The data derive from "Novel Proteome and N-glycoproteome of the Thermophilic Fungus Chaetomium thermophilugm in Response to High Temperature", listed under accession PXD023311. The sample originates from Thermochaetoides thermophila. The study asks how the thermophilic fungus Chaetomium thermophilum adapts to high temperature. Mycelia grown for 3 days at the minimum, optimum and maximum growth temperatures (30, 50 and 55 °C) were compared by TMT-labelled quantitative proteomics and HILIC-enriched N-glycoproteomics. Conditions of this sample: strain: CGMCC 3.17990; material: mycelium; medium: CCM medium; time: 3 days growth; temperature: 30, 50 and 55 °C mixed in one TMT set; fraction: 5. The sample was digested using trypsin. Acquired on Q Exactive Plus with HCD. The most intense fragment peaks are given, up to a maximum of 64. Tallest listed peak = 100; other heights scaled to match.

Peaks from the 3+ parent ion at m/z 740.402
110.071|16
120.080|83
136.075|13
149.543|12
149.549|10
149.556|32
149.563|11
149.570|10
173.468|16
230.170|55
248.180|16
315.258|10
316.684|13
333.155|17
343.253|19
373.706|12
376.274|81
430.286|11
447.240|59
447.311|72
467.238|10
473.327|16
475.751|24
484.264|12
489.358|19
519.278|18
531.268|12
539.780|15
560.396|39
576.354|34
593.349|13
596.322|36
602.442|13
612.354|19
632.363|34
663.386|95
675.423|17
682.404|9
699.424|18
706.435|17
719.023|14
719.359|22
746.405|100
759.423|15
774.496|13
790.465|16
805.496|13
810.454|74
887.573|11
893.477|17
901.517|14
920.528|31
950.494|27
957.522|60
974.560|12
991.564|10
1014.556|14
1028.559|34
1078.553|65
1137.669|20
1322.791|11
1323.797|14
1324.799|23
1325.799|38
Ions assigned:
376.274,y1
447.311,y2
576.354,y3
663.386,y4
810.454,y5
957.522,y6
1028.559,y7
519.278,b3
632.363,b4
746.405,b5
893.477,b6
950.494,b7
1078.553,b8
430.286,y2-NH3
682.404,b5-CH4SO
1014.556,b8-CH4SO
333.155,internal-FGQ
120.080,Imm-F
230.170,cleaved tag
Best match: [TMT6plex]-AM[Oxidation]ALNFGQLAFFSEAK[TMT6plex] [very high]
Modifications: a TMT 6/10/11-plex tag on the N-terminus, oxidation on M2 and a TMT 6/10/11-plex tag on K16
Formula: C97[13C]8H161N21[15N]2O27S
From protein: Mitochondrial 2-oxoglutarate/malate carrier protein (CTHT_0042630, G0SAK7)
Location: 197-212